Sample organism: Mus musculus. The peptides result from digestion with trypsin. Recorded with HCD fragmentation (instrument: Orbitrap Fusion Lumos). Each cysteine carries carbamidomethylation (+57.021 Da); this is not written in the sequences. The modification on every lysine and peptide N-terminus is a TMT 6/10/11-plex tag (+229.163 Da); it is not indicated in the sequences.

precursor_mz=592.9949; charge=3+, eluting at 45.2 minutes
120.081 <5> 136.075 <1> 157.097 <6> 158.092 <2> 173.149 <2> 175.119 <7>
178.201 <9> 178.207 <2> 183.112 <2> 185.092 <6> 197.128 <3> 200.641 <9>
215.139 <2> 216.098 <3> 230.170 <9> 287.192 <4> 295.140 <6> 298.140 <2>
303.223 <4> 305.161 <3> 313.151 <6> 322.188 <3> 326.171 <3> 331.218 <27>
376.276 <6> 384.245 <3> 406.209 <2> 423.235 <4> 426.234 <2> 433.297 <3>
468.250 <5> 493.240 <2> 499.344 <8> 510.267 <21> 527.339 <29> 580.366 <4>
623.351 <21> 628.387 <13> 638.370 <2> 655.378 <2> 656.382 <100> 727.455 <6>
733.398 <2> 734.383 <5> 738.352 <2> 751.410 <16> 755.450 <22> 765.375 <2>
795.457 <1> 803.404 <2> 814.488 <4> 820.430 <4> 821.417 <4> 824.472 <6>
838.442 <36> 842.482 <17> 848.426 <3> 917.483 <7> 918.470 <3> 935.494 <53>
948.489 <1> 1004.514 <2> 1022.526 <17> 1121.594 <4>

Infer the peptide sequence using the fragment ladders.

Precursor m/z = 592.9949, charge = 3+, neutral mass = 1775.963 Da.

y series, C-terminal residue first, counted from water plus a proton (19.018):
y1 175.119: +156.101 = R
y2 322.188: +147.069 = F
y3 423.235: +101.047 = T
y4 510.267: +87.032 = S
y5 623.351: +113.084 = L/I
y6 751.410: +128.059 = Q
y7 838.442: +87.032 = S
y8 935.494: +97.052 = P
y9 1022.526: +87.032 = S
y10 1121.594: +99.068 = V
Step from the last y ion to MH+: 655.38 = a gap (residues unknown)

The b series is read from the N-terminus and starts from a proton (1.007):
b1 331.218: +330.211 = T with the terminal +229.16
b3 527.339: +196.121 = a gap that fits P + V (order open)
b4 656.382: +129.043 = E
b5 755.450: +99.068 = V
b6 842.482: +87.032 = S

Together the steps give T[196.121 Da]EVSPSQLSTFR, with each open stretch written as its mass. I and L are not distinguished.

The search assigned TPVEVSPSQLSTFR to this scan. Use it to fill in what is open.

196.121 = PV (calculated 196.121)
Its calculated mass is 1775.962 Da, and the precursor gives 1775.963.

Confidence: 99%
Fragment matches:
mz,ion
120.081,imm. F
157.097,internal SP-CO
158.092,y_1-NH3
175.119,y_1
185.092,internal SP
197.128,internal PV
216.098,internal SQ
230.170,cleaved tag
295.140,internal PSQ-H2O
303.223,a_1
305.161,y_2-NH3
313.151,internal PSQ
322.188,y_2
326.171,internal PVE
331.218,b_1
406.209,y_3-NH3
423.235,y_3
426.234,internal PSQL
468.250,y_8++
493.240,y_4-NH3
499.344,a_3
510.267,y_4
527.339,b_3
623.351,y_5
628.387,a_4
638.370,b_4-H2O
656.382,b_4
727.455,a_5
733.398,y_6-H2O
734.383,y_6-NH3
751.410,y_6
755.450,b_5
814.488,a_6
820.430,y_7-H2O
821.417,y_7-NH3
824.472,b_6-H2O
838.442,y_7
842.482,b_6
917.483,y_8-H2O
918.470,y_8-NH3
935.494,y_8
1004.514,y_9-H2O
1022.526,y_9
1121.594,y_10